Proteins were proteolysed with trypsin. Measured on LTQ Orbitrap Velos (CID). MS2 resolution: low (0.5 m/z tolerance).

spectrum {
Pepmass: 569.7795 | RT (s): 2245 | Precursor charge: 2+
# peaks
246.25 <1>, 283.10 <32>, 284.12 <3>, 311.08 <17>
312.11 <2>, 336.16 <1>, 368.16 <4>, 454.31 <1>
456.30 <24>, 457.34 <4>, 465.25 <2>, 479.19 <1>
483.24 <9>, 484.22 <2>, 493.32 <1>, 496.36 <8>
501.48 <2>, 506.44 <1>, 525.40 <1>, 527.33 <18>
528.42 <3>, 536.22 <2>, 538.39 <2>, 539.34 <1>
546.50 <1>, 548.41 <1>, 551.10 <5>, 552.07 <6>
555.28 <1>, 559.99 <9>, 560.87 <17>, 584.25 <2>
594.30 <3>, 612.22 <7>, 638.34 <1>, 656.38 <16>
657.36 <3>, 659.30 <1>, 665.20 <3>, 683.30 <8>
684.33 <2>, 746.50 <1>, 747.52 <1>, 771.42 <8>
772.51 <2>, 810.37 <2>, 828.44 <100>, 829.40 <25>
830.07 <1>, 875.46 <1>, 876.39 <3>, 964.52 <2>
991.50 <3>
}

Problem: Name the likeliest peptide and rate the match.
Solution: FYGDEAPIAR, very strong, 99%

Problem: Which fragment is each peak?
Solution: 456.30 [y4+]; 527.33 [y5+]; 656.38 [y6+]; 771.42 [y7+]; 828.44 [y8+]; 991.50 [y9+]; 496.36 [y9++]; 311.08 [b2+]; 368.16 [b3+]; 483.24 [b4+]; 612.22 [b5+]; 683.30 [b6+]; 594.30 [b5-H2O+]; 665.20 [b6-H2O+]; 876.39 [b8-NH3+]; 283.10 [a2+]; 560.87 [prec-H2O++]; 457.34 [y4+ iso1]; 484.22 [b4+ iso1]; 528.42 [y5+ iso1]; 657.36 [y6+ iso1]; 684.33 [b6+ iso1]; 772.51 [y7+ iso1]; 829.40 [y8+ iso1]

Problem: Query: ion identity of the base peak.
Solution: The peak at m/z 828.44 is the ion y8+, which here means the last 8 residues (GDEAPIAR), charge 1+.

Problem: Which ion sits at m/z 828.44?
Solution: You are looking at y8+ at m/z 828.44, which corresponds to the last 8 residues (GDEAPIAR), charge 1+.